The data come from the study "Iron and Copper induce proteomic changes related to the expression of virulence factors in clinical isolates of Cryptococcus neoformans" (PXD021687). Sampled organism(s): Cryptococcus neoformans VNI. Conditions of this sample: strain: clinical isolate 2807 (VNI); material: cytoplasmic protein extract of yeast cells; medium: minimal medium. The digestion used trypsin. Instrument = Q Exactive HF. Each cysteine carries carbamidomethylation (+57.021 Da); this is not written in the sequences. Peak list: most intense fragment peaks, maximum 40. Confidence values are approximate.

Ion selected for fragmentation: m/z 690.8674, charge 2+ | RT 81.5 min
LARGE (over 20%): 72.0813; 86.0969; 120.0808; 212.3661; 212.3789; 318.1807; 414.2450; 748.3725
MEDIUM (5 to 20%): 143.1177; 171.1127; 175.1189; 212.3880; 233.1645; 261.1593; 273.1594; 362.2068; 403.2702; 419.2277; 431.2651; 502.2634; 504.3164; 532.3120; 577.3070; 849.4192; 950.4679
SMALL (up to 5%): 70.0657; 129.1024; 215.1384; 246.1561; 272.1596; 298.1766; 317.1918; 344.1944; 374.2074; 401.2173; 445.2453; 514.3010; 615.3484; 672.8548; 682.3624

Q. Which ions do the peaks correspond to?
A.
ion	m/z
imm(P)	70.0657
imm(L/I)	86.0969
imm(F)	120.0808
a2	143.1177
b2	171.1127
y1	175.1189
internal LT	215.1384
internal LF-CO	233.1645
y2	246.1561
internal LF	261.1593
y3	317.1918
b3	318.1807
internal FLT-H2O	344.1944
internal FLT	362.2068
a4	403.2702
y4	414.2450
b4	431.2651
a5	504.3164
b5-H2O	514.3010
b5	532.3120
y5	577.3070
b6-H2O	615.3484
y7	748.3725
y8	849.4192
y9	950.4679

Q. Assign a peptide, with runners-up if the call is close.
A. {"GLFLTTGNYPAAR": 0.99}

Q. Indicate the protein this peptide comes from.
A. Glycogen debranching enzyme (CNAG_04879, J9VS96), residues 1154 to 1166.

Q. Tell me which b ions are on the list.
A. b2, b3, b4 and b5.